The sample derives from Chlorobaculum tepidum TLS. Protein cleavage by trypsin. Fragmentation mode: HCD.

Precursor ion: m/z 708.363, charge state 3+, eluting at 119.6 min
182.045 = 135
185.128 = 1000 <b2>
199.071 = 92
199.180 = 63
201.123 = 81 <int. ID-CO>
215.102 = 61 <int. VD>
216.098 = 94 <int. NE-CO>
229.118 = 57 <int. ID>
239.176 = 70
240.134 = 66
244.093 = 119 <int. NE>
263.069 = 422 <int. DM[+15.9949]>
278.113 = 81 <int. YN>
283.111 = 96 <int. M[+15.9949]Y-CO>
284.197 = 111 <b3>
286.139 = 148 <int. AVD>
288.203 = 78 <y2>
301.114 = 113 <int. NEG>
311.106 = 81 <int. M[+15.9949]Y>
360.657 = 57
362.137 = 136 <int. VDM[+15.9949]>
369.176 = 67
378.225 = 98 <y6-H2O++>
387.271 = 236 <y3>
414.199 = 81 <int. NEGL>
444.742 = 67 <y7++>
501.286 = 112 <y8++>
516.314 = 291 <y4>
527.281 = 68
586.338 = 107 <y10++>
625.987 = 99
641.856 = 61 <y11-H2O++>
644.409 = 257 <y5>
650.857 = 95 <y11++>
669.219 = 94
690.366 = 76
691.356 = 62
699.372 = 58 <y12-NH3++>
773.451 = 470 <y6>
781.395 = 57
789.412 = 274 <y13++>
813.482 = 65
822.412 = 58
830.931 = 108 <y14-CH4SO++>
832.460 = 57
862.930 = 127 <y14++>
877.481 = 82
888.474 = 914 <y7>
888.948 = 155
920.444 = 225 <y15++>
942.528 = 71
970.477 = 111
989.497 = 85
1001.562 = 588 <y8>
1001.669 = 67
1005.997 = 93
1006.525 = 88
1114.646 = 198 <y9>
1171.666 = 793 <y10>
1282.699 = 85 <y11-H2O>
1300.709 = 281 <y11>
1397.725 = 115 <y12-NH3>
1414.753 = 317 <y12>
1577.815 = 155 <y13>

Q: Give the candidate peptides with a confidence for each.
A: IAVDM[+15.9949]YNEGLIDEKEVLR
Certainty: almost certain

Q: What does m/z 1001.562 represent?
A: m/z 1001.562 corresponds to y8, i.e. the last 8 residues (IDEKEVLR), charge 1+.

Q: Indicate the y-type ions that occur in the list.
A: y2, y3, y4, y5, y6, y7, y8, y9, y10, y11, y12, y13, y14 and y15.

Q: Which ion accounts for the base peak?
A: At m/z 185.128 the ion is b2, which denotes the first 2 residues (IA), charge 1+.